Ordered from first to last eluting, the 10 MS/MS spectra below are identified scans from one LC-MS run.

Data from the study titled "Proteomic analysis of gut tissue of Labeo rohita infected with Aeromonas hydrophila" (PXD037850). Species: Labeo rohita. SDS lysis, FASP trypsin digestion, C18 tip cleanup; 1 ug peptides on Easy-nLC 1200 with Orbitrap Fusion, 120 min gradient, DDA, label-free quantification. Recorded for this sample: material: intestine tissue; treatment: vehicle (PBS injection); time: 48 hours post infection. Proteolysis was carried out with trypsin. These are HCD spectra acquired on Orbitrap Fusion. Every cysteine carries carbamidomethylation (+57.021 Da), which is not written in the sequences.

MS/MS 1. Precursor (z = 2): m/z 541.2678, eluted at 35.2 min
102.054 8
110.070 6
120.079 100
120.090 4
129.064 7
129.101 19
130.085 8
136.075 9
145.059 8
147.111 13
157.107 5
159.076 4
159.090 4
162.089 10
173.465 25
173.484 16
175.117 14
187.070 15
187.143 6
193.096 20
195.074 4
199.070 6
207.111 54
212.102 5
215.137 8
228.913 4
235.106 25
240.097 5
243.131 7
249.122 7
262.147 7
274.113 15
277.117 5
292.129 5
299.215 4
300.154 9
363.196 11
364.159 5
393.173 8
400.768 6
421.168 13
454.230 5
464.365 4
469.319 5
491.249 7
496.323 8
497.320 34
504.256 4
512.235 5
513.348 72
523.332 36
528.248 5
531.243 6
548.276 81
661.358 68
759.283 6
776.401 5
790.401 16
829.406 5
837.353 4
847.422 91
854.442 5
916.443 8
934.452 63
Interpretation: FSGELGQTSR
Reliability: confident, 99%
Other possibilities: none found
Elemental formula: C45H72N14O17 | Explained intensity: 62%
Annotated peaks:
- y1, 175.12
- y2, 262.15
- y3, 363.20
- y4, 491.25
- y5, 548.28
- y6, 661.36
- y7, 790.40
- y8, 847.42
- y9, 934.45
- b2, 235.11
- b3, 292.13
- b4, 421.17
- y1-H2O, 157.11
- y5-NH3, 531.24
- y8-H2O, 829.41
- y9-H2O, 916.44
- b3-H2O, 274.11
- a2, 207.11
- a4, 393.17
- int SG, 145.06
- int GE-CO, 159.08
- int GE, 187.07
- int EL-CO, 215.14
- int EL, 243.13
- int GEL, 300.15
- Imm-E, 102.05
- Imm-F, 120.08

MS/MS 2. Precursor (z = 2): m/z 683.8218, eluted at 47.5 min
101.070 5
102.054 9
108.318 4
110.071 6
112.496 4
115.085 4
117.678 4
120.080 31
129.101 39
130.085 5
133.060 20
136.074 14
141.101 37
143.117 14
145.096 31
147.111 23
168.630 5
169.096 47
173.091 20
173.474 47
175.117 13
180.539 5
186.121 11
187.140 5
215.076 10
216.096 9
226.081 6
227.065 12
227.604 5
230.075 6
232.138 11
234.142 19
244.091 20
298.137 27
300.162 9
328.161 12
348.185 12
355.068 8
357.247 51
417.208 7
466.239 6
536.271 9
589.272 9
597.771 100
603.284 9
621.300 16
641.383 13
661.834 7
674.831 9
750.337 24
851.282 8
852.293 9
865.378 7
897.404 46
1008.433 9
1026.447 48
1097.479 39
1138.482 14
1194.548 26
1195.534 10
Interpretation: TAPAEFECINSK
Reliability: confident, 99%
Other possibilities: none found
Elemental formula: C58H91N15O21S | Explained intensity: 57%
Annotated peaks:
- y1, 147.11
- y2, 234.14
- y3, 348.19
- y5, 621.30
- y6, 750.34
- y7, 897.40
- y8, 1026.45
- y9, 1097.48
- y10++, 597.77
- b2, 173.09
- y1-H2O, 129.10
- y1-NH3, 130.09
- y5-H2O, 603.28
- y8-H2O, 1008.43
- a2, 145.10
- int AP-CO, 141.10
- int AP, 169.10
- int PAE, 298.14
- Imm-E, 102.05
- Imm-F, 120.08

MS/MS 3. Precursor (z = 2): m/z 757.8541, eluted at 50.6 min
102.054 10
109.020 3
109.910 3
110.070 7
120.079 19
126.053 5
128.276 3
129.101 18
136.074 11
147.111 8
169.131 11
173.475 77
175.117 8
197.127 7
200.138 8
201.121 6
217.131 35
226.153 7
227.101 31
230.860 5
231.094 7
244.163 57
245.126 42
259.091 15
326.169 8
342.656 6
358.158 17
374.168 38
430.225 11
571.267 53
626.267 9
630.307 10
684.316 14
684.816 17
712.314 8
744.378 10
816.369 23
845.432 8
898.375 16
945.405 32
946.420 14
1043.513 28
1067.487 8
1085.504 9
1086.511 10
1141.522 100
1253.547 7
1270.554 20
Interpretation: FPEPVEGEAEGEPK
Reliability: confident, 99%
Other possibilities: none found
Elemental formula: C67H99N15O25 | Explained intensity: 66%
Annotated peaks:
- y1, 147.11
- y2, 244.16
- y4, 430.23
- y6, 630.31
- y8, 816.37
- y9, 945.41
- y11, 1141.52
- y11++, 571.27
- y12, 1270.55
- y13++, 684.32
- b2, 245.13
- b3, 374.17
- y1-H2O, 129.10
- y2-H2O, 226.15
- y12-NH3, 1253.55
- a2, 217.13
- int PV-CO, 169.13
- int PV, 197.13
- int PE, 227.10
- int EPV, 326.17
- Imm-E, 102.05
- Imm-F, 120.08
- y13++ M+1, 684.82

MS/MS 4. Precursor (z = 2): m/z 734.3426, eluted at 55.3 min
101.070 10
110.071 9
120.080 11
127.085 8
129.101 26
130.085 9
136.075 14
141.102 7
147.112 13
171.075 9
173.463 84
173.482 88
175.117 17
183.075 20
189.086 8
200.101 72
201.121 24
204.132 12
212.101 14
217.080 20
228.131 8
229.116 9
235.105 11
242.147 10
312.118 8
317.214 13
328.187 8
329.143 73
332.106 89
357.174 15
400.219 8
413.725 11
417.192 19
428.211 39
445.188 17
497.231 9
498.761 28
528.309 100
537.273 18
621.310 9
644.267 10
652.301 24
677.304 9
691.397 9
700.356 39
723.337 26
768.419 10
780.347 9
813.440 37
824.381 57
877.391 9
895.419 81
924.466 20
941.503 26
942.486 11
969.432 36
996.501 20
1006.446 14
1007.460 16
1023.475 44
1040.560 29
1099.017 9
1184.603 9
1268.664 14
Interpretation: TDDLQATADSFQR
Reliability: confident, 99%
Other possibilities: none found
Elemental formula: C60H94N18O25 | Explained intensity: 33%
Annotated peaks:
- y1, 175.12
- y4, 537.27
- y5, 652.30
- y6, 723.34
- y7, 824.38
- y8, 895.42
- y9, 1023.48
- b2, 217.08
- b3, 332.11
- b4, 445.19
- y9-NH3, 1006.45
- a2, 189.09
- a4, 417.19
- int DLQ, 357.17
- int DLQA, 428.21
- Imm-Q, 101.07
- Imm-F, 120.08

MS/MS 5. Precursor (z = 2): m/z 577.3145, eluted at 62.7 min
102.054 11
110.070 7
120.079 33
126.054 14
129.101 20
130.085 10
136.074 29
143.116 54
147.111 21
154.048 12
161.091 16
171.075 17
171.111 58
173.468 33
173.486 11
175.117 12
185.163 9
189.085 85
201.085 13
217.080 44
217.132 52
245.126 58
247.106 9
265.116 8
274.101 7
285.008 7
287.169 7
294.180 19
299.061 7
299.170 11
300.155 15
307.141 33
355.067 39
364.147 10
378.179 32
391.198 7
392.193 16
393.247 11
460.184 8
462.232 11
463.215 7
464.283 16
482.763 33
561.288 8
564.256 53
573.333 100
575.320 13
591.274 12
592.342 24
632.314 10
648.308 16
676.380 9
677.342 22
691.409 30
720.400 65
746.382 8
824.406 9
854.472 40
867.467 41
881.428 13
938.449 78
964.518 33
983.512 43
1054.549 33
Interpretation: VAEYVQAVFK
Reliability: confident, 99%
Other possibilities: none found
Elemental formula: C55H84N12O15 | Explained intensity: 33%
Annotated peaks:
- y1, 147.11
- y2, 294.18
- y3, 393.25
- y4, 464.28
- y5, 592.34
- y6, 691.41
- y7, 854.47
- y8, 983.51
- y9, 1054.55
- b2, 171.11
- b3, 300.16
- b4, 463.22
- y1-H2O, 129.10
- y1-NH3, 130.09
- y5-NH3, 575.32
- a2, 143.12
- int VQA, 299.17
- int AEY, 364.15
- int YVQ, 391.20
- int YVQA, 462.23
- Imm-E, 102.05
- Imm-F, 120.08
- Imm-Y, 136.07
Probable co-eluting peptide: SEGGFIWACK (2+, m/z 577.77): b2 217.08, b3 274.10, y2 307.14, y3 378.18, y4 564.26, b6 591.27, y5 677.34, y6 824.41, y7 881.43, y8 938.45

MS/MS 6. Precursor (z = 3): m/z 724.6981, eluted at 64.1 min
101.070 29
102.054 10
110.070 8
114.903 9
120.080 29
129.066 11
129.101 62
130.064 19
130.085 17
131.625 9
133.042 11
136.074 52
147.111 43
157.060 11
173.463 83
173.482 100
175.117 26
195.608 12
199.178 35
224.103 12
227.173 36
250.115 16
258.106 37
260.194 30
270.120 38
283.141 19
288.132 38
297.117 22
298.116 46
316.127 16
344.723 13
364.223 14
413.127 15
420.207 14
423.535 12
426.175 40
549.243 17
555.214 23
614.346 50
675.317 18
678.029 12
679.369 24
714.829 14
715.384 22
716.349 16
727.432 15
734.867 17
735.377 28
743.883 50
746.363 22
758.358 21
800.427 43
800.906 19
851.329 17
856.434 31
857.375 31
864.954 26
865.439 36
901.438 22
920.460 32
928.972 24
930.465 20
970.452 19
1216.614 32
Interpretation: EWQEIEEGDKAQQEVLLK
Reliability: probable, 90%
Other possibilities: none found
Elemental formula: C95H150N24O34 | Explained intensity: 37%
Annotated peaks:
- y1, 147.11
- y2, 260.19
- y12++, 679.37
- y13++, 743.88
- y14++, 800.43
- y15++, 864.95
- y16++, 928.97
- b2, 316.13
- y1-H2O, 129.10
- y1-NH3, 130.09
- y13-H2O++, 734.87
- y13-NH3++, 735.38
- y15-NH3++, 856.43
- y16-NH3++, 920.46
- b2-H2O, 298.12
- b3-H2O, 426.18
- b4-H2O, 555.21
- a1, 102.05
- a2, 288.13
- Imm-Q, 101.07

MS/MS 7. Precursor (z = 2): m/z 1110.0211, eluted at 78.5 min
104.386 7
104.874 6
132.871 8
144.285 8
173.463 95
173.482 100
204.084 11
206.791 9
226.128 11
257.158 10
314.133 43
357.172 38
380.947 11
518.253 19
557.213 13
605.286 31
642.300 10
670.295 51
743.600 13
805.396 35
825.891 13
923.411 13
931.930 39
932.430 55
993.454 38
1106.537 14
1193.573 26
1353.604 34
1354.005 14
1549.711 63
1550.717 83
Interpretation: AGLDPDTPVCSLGMSLSGGEQK
Reliability: probable, 90%
Other possibilities: none found
Elemental formula: C91H151N25O35S2 | Explained intensity: 67% | Species: Labeo rohita
Annotated peaks:
- y5, 518.25
- y6, 605.29
- y8, 805.40
- y10, 993.45
- y11, 1106.54
- y12, 1193.57
- y13, 1353.60
- y15, 1549.71
- y16++, 825.89
- y18++, 931.93
- b4, 357.17
- b7, 670.30
- y2-H2O, 257.16
- y18-NH3++, 923.41
- a7, 642.30
- int PDT, 314.13
- y18++ M+1, 932.43
- y15 M+1, 1550.72

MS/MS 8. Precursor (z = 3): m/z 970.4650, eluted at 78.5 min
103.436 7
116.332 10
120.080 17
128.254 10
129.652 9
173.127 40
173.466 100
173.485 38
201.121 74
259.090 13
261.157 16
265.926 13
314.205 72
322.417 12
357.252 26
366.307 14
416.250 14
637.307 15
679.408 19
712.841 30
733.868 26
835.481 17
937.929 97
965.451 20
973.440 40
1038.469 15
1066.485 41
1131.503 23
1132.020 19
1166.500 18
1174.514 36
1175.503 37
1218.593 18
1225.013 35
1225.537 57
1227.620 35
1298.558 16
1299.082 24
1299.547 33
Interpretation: SLLFTSEGEAPCCMVDNYRPPQPLK
Reliability: probable, 90%
Other possibilities: none found
Elemental formula: C126H197N33O40S3 | Explained intensity: 44%
Annotated peaks:
- y3, 357.25
- y6, 679.41
- y10, 1227.62
- y15++, 937.93
- y16++, 973.44
- y18++, 1066.49
- y20++, 1174.51
- y22++, 1298.56
- b2, 201.12
- b3, 314.21
- a2, 173.13
- Imm-F, 120.08

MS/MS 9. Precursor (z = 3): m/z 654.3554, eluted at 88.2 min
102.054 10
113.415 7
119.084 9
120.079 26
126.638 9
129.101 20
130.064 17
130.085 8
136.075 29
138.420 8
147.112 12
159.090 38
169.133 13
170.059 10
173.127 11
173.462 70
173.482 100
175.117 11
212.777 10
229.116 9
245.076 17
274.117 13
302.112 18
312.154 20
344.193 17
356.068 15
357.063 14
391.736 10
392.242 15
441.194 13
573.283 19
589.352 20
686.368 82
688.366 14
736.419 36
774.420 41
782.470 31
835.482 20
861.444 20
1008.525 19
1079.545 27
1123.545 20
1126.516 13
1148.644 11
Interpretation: KIDSELPVDEVFTIVEK
Reliability: probable, 90%
Other possibilities: none found
Elemental formula: C89H145N19O30 | Explained intensity: 33% | Species: Labeo rohita
Annotated peaks:
- y1, 147.11
- y5, 589.35
- y6, 736.42
- y7, 835.48
- y9, 1079.55
- b5, 573.28
- b6, 686.37
- y1-H2O, 129.10
- y1-NH3, 130.09
- int PVD, 312.15
- int PVDE, 441.19
- Imm-E, 102.05
- Imm-F, 120.08

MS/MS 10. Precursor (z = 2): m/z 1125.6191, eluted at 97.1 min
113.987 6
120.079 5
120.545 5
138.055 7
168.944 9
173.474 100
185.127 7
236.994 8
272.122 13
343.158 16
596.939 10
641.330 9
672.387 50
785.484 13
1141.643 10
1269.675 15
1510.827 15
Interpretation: DGVALQGVGALQEVQLPIIDSK
Reliability: probable, 90%
Other possibilities: none found
Elemental formula: C99H168N26O33 | Explained intensity: 50% | Species: Labeo rohita
Annotated peaks:
- y6, 672.39
- y7, 785.48
- y10, 1141.64
- y11, 1269.68
- y14, 1510.83
- b3, 272.12
- b4, 343.16
- b7, 641.33
- int AL, 185.13